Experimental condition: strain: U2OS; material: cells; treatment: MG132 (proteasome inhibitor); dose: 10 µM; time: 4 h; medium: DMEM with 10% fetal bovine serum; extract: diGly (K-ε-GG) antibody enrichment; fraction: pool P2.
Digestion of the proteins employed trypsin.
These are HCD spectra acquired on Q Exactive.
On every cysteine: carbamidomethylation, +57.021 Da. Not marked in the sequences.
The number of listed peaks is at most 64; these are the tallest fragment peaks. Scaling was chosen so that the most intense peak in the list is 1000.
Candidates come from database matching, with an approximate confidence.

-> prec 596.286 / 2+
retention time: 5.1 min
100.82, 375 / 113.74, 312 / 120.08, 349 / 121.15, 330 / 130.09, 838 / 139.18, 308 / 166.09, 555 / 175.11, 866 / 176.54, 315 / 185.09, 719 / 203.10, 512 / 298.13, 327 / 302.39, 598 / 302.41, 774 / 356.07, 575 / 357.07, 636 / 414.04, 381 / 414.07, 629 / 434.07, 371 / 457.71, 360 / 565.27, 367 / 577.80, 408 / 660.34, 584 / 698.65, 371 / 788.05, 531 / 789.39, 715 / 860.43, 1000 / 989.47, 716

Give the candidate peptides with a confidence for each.
TTEAEK[+114.0429]NER
Assignment confidence: very high, 99%

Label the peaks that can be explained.
y6 860.43; a2 175.11; b2-H2O 185.09; y7 989.47; y5 789.39; y4 660.34; b2 203.10